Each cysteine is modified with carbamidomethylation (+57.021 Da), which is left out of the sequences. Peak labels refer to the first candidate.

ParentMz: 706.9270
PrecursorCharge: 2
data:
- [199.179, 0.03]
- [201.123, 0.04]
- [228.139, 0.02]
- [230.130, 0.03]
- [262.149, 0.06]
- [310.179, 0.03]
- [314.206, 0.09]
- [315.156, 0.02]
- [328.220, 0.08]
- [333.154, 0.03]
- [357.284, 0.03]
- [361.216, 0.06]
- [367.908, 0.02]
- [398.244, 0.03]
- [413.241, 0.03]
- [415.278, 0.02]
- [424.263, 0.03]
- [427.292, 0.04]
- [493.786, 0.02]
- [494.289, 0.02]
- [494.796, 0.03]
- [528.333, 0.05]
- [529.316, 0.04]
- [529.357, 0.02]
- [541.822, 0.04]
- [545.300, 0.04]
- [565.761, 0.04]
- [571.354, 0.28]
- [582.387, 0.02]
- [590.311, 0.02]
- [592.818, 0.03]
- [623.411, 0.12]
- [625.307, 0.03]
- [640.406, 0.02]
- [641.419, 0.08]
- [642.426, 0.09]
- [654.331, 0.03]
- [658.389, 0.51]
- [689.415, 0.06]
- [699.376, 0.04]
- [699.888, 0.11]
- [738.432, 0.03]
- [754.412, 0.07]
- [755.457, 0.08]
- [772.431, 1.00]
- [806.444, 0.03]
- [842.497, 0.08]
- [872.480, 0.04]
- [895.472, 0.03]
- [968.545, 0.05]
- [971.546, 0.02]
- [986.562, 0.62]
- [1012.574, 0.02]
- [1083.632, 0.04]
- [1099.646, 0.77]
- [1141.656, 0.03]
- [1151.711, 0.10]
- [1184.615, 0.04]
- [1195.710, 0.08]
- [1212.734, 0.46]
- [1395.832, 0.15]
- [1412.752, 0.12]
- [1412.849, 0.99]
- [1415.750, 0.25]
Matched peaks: y2 +SR 262.15 | y3 +V 361.22 | y5 +PL 571.35 | y6 +S 658.39 | y7 +N 772.43 | y8 +K[hydroxyisobutyryl] 986.56 | y8^2 493.79 | y9 +L 1099.65 | y10 +L 1212.73 | b2 +SL 201.12 | b3 +L 314.21 | b4 +L 427.29 | b5 +K[hydroxyisobutyryl] 641.42 | b6 +N 755.46 | b7 +S 842.50 | b10 +PLV 1151.71 | y7-H2O 754.41 | y8-H2O 968.55 | y9-NH3^2 541.82 | y10-NH3 1195.71 | b5-H2O 623.41 | b6-NH3 738.43 | b7-NH3^2 413.24 | precursor 1412.85 | y8^2 13C 494.29
Interpretation: SLLLK[hydroxyisobutyryl]NSPLVSR
Probability: 90%
Lower-ranked matches: -
Error: -0.3 ppm
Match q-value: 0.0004
Protein: Malate dehydrogenase, mitochondrial (Mdh2, P08249)
Protein's organism: Mus musculus
Observed mass: 1411.839 Da
Cleavage: one end was not made by the enzyme

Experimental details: The material is from Mus musculus. Sample details: material: kidney. The protein sample was treated with trypsin for digestion. Acquisition instrument: timsTOF Pro. Peaks come from MaxQuant's processed lists, in which most multiply charged fragments are given as 1+.